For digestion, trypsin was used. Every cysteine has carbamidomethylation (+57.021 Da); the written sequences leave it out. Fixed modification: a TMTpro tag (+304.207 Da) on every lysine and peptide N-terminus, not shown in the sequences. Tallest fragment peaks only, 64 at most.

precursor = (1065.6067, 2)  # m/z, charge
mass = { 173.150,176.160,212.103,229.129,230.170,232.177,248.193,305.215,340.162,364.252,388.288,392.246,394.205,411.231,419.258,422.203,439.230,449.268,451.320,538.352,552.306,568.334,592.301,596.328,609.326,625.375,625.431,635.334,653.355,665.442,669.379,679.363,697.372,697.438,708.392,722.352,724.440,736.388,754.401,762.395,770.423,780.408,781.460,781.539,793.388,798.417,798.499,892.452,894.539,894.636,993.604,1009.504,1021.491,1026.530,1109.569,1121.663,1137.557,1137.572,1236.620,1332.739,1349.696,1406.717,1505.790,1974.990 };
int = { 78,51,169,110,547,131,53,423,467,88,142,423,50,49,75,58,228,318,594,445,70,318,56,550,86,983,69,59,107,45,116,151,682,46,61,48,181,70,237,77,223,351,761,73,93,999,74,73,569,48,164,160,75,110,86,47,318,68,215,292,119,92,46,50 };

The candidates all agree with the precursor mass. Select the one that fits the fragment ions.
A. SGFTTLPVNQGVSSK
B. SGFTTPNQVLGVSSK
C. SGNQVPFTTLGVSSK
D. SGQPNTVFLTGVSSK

SGFTTPNQVLGVSSK, candidate B.

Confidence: 99%
Marked peaks:
* 451.320 = y1+
* 538.352 = y2+
* 625.375 = y3+
* 724.440 = y4+
* 781.460 = y5+
* 894.539 = y6+
* 993.604 = y7+
* 1121.663 = y8+
* 1332.739 = y10+
* 392.246 = b1+
* 449.268 = b2+
* 596.328 = b3+
* 697.372 = b4+
* 798.417 = b5+
* 1009.504 = b7+
* 1137.572 = b8+
* 1236.620 = b9+
* 1349.696 = b10+
* 1406.717 = b11+
* 1505.790 = b12+
* 708.392 = y11-H2O++
* 679.363 = b4-H2O+
* 780.408 = b5-H2O+
* 364.252 = a1+
* 568.334 = a3+
* 669.379 = a4+
* 770.423 = a5+
* 1109.569 = a8+
* 552.306 = PNQVL internal
* 609.326 = PNQVLG internal